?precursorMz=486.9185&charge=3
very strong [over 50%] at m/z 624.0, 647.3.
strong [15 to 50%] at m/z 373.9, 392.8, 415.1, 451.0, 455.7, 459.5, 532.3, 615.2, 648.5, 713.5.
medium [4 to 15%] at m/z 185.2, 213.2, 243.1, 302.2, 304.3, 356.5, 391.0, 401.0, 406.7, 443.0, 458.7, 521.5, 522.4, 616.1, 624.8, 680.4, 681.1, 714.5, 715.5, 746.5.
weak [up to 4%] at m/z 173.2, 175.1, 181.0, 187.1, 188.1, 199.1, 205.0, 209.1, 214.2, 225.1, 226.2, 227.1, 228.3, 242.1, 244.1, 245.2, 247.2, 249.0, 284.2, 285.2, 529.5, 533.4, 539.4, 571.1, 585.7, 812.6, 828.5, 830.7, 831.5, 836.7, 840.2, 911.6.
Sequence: VIKEENVDDIER
P(correct): 99%
Chemical formula: C61H103N17O24; Precursor error: -1.7 ppm; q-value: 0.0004; Neutral mass: 1457.734 Da
Fragment assignments:
y1	175.1
a2	185.2
y3^2+	209.1
b2	213.2
y2	304.3
y6^2+	373.9
b7^2+	406.7
y4	532.3
y4 iso1	533.4
y10^2+	624.0
y5	647.3
y5 iso1	648.5
y11^2+	680.4
b6	713.5
b6 iso1	714.5
y6	746.5

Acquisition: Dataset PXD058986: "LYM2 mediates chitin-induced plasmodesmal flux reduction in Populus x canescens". The sample derives from Populus tremula x Populus alba. The study asks whether poplar LYM2 paralogs and PcLYM2-2 splice variants are made as proteins and bind chitin. Leaf protein extracts of soil-grown grey poplar were enriched on chitin magnetic beads, and the pull-downs were separated by SDS-PAGE, digested in-gel and analysed by LC-MS/MS; there is no control group. Sample details: strain: INRA 717-1B4; material: leaf; extract: chitin bead affinity pull-down, SDS-PAGE gel slice in-gel tryptic digest. Proteins were cut into peptides with trypsin. Instrument: LTQ Orbitrap Velos. The fragment scans are low resolution (about ±0.5 m/z).